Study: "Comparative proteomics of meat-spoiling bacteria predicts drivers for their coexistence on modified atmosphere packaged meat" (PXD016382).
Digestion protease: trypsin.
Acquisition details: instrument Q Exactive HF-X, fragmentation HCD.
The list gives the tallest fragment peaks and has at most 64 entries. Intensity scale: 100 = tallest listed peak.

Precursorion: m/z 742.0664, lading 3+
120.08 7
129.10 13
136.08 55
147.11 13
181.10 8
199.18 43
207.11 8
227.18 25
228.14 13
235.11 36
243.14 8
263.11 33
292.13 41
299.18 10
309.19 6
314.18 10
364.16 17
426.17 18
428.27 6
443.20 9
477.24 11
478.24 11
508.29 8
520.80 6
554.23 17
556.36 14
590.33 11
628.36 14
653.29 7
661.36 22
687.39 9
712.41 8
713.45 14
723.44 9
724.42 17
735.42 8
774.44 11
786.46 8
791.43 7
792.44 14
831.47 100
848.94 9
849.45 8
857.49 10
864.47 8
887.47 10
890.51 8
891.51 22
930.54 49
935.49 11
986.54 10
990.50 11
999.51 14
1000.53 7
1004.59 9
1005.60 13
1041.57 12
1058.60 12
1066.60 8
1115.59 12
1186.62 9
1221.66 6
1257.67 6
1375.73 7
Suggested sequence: ILETAPHSPELTAENLTM(ox)IK [good]
Monoisotopic mass: 2223.1457 Da
Explained intensity: 18%
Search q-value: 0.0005
Residues the ladder does not order: E3-A5, P6-S8, P9-T12, N15-L16, T17-I19
Matched peaks: 129.10: y1-H2O | 147.11: y1 | 199.18: a2 | 227.18: b2 | 508.29: y4 | 735.42: y6 | 848.94: y15^2 | 849.45: b8 | 864.47: y7 | 935.49: y8 | 990.50: y18-H2O^2 | 999.51: y18^2 | 1375.73: y12
Another precursor seems to contribute: LNAAEEAVQEAAIR [z=2] - 228.14: b2 | 299.18: b3 | 687.39: y6 | 786.46: y7 | 857.49: y8 | 986.54: y9 | 1115.59: y10 | 1186.62: y11